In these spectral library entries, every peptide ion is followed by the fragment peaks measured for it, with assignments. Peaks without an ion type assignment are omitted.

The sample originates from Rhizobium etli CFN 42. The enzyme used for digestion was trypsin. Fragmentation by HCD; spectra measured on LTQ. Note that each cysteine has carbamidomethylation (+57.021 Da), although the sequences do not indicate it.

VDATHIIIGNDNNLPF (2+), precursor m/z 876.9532
263.14 100 y_2
376.23 3 y_3
496.25 3 a_5
524.25 9 b_5
609.34 4 a_6
637.33 22 b_6
680.83 4 b_13-NH3^2+
689.34 6 b_13^2+
745.89 6 b_14^2+
750.42 24 b_7
863.50 23 b_8
920.52 5 b_9
1034.57 4 b_10
1149.60 5 b_11
1263.64 4 b_12
1360.66 4 b_13-NH3
1377.68 18 b_13
1462.77 7 a_14
1473.74 6 b_14-NH3
1490.77 25 b_14
Confidence: 0.99

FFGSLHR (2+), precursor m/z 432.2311
110.07 15 imm H
120.08 100 imm F
158.09 6 y_1-NH3
173.13 18 int(SL-CO)
175.12 50 y_1
201.12 13 int(SL)
267.15 42 a_2
285.16 8 y_5^2+
295.14 5 b_2
312.18 11 y_2
358.70 7 y_6^2+
512.30 9 y_4
569.32 94 y_5
716.39 33 y_6
Confidence: 0.98